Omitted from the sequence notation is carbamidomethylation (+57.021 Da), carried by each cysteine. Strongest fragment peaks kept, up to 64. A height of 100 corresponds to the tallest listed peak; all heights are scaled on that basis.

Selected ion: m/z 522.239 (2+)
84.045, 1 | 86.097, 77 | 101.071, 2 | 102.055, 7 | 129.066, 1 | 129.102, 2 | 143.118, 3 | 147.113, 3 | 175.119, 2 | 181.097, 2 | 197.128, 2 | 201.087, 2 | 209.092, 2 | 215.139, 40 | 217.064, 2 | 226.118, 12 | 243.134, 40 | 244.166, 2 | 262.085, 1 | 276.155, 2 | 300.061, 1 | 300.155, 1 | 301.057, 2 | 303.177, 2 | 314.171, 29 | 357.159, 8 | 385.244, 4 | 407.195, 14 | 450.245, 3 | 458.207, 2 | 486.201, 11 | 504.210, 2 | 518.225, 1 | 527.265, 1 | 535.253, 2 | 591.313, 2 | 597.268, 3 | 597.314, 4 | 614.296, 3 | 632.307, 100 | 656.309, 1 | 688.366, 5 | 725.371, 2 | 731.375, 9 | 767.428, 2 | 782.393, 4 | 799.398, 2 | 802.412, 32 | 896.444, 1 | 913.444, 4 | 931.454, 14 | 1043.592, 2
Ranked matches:
1. M(+15.99)NGQFFQR | very likely
PTMs: oxidation on M1
Calculated mass: 1042.4654 Da
Bonds covered: 7 of 7
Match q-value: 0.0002
Protein: DUF3198 domain-containing protein (NVIE_008690, A0A060HNF2)
Residues: 1-8
Neutral mass: 1042.463 Da
Labelled peaks: 84.045: imm. Q-NH3, 101.071: imm. Q, 175.119: y_1+, 262.085: b_2+, 303.177: y_2+, 450.245: y_3+, 597.314: y_4+, 725.371: y_5+, 782.393: y_6+, 896.444: y_7+

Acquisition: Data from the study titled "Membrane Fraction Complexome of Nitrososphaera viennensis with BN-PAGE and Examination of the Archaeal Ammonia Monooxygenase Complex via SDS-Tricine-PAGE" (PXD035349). The sample originates from Nitrososphaera viennensis EN76. The sample: strain: EN76; material: membrane fraction; medium: freshwater medium with ammonium chloride and pyruvate; setting: continuous bioreactor culture; extract: n-dodecyl-beta-D-maltoside solubilised membrane proteins, gel bands. Proteins were proteolysed with trypsin. The peptides were measured on Q Exactive HF. The peak lists were processed by MaxQuant, which moves fragments of known charge to their 1+ m/z.